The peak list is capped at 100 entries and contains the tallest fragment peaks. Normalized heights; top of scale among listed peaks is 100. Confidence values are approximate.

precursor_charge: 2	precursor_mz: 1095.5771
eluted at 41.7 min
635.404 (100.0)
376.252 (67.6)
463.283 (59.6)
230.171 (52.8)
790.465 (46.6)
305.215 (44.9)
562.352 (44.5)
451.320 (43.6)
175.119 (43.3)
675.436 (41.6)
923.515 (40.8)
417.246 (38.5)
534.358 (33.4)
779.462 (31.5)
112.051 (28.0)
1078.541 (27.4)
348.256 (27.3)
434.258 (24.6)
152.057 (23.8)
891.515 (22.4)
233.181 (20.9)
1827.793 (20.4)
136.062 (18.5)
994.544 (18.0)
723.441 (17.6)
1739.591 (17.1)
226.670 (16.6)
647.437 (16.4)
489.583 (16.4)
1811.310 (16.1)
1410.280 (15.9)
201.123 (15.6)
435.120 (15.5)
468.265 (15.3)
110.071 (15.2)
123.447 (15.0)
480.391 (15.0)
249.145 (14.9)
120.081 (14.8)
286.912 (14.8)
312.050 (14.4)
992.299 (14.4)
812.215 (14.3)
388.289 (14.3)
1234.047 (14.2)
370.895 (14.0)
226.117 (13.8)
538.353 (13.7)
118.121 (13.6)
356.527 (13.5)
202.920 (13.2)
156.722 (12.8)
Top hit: (tmtpro)-ASVLDTSMSAGSGSPSK(tmtpro) (prob. 99%)
Calculated monoisotopic mass: 2189.1495 Da
Error: -4.5 ppm
Explained intensity: 49%
Cleavages seen: 12 of 16
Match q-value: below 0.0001
Protein match: LIM and calponin homology domains-containing protein 1 (LIMCH1, Q9UPQ0)
Taxon: Homo sapiens
Neutral mass: 2189.140 Da
Labelled peaks: y3+ at 635.404, b1+ at 376.252, b2+ at 463.283, b5+ at 790.465, intact tag at 305.215, b3+ at 562.352, y1+ at 451.320, b4+ at 675.436, y7+ at 923.515, a3+ at 534.358, y5+ at 779.462, a1+ at 348.256, b6+ at 891.515, y8+ at 994.544, a4+ at 647.437, y2+ at 538.353

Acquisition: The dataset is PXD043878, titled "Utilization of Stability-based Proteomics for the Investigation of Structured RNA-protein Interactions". The material is from Homo sapiens. Sample conditions: strain: LNCaP; material: nuclear lysate. The peptides result from digestion with trypsin. How were the spectra acquired? On Orbitrap Exploris 480, using HCD.